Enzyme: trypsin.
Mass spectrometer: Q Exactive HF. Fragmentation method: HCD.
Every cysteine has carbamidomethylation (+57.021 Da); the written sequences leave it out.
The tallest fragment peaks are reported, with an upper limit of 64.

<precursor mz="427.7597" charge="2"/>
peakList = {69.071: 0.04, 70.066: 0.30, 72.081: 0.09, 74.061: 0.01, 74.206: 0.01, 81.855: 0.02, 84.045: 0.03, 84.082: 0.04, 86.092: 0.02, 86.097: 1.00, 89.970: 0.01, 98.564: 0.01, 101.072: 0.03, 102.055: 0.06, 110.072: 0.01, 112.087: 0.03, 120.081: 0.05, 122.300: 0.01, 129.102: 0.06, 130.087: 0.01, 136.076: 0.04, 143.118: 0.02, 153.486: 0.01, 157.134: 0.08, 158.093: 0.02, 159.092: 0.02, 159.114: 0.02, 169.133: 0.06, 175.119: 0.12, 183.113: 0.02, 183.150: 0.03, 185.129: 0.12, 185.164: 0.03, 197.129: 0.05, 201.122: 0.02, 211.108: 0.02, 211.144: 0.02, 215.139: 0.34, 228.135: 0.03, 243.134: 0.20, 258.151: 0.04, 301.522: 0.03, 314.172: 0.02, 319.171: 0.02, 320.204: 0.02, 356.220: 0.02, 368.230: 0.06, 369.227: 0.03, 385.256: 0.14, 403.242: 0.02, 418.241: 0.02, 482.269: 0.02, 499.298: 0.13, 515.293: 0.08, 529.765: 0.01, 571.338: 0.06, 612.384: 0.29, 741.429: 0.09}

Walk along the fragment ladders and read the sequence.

Precursor at m/z 427.7597 and 2+, hence neutral mass 853.505 Da.

In the y series, reading runs from the C-terminus and begins at water plus a proton (19.018):
y1 175.119: +156.101 = R
y3 385.256: +210.137 = a gap, perhaps L/I + P
y4 499.298: +114.042 = N
y5 612.384: +113.086 = L/I
y6 741.429: +129.045 = E
Subtract the last y ion from the whole peptide (MH+): 113.08 = L/I

From the N-terminus, the b series, with one proton (1.007) as its origin:
b2 243.134: +242.127 = a gap, perhaps E + L/I, or K + N
b3 356.220: +113.086 = L/I

Result: LELN[210.137 Da]R, incomplete where a mass is shown. Any L could be I.

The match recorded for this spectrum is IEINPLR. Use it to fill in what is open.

210.137: PL, 210.137 by calculation
Total: 853.502 Da calculated, 853.505 Da from the precursor.

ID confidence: 0.98
Peaks accounted for: 175.119 is y1, 385.256 is y3, 499.298 is y4, 612.384 is y5, 741.429 is y6, 243.134 is b2, 356.220 is b3, 158.093 is y1-17, 368.230 is y3-17, 482.269 is y4-17, 215.139 is a2, 183.150 is internal-PL-28, 211.144 is internal-PL, 228.135 is internal-IN, 70.066 is Imm-P, 84.045 is Imm-E-18, 86.097 is Imm-L/I, 102.055 is Imm-E, 112.087 is Imm-R-17
Further peaks fit a co-eluting peptide: VRFPAPVPVGSR (3+), giving 319.171 is y3, 418.241 is y4, 515.293 is y5, 571.338 is b5